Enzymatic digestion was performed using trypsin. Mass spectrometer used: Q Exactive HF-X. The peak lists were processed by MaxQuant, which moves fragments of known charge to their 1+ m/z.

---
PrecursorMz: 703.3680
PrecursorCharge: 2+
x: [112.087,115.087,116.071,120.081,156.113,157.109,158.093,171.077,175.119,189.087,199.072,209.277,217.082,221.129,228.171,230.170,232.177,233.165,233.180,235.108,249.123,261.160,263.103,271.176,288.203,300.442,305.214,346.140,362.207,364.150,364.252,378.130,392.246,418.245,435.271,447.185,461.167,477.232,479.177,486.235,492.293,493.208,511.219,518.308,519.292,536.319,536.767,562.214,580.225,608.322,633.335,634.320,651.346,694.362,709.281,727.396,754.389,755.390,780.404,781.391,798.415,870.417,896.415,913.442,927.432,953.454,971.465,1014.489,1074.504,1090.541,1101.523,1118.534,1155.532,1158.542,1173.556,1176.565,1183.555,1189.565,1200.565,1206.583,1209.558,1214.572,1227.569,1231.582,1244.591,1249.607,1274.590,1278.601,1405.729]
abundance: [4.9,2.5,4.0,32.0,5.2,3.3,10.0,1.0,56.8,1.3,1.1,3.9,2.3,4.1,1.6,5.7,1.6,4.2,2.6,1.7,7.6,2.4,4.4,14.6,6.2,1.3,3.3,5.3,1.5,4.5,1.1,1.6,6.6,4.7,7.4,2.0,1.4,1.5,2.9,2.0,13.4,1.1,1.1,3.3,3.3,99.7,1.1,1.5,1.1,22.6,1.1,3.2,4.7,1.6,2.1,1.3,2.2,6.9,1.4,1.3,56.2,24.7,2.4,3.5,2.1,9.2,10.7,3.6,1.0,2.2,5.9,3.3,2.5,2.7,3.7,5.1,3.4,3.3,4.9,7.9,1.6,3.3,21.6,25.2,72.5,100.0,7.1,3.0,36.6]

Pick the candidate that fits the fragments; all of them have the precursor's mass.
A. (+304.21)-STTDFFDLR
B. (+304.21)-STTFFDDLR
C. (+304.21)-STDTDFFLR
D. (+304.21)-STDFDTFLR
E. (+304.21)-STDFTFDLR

Option D: (+304.21)-STDFDTFLR.

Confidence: 0.99
Ion assignments:
- 175.119: y1
- 288.203: y2
- 435.271: y3
- 536.319: y4
- 651.346: y5
- 798.415: y6
- 913.442: y7
- 1014.489: y8
- 392.246: b1
- 608.322: b3
- 755.390: b4
- 870.417: b5
- 971.465: b6
- 1118.534: b7
- 157.109: y1-H2O
- 158.093: y1-NH3
- 271.176: y2-NH3
- 418.245: y3-NH3
- 518.308: y4-H2O
- 519.292: y4-NH3
- 633.335: y5-H2O
- 634.320: y5-NH3
- 780.404: y6-H2O
- 781.391: y6-NH3
- 896.415: y7-NH3
- 953.454: b6-H2O
- 364.252: a1
- 727.396: a4
- 1090.541: a7
- 694.362: p-H2O++
- 1405.729: p
- 189.087: internal TD-CO
- 199.072: internal TD-H2O
- 217.082: internal TD
- 221.129: internal TF-CO
- 233.165: internal FL-CO
- 235.108: internal DF-CO
- 249.123: internal TF
- 261.160: internal FL
- 263.103: internal DF
- 346.140: internal TDF-H2O
- 362.207: internal TFL
- 364.150: internal TDF
- 378.130: internal DFD
- 477.232: internal DTFL
- 479.177: internal TDFD
- 511.219: internal FDTF
- 112.087: immonium R-NH3
- 120.081: immonium F
- 305.214: tag ion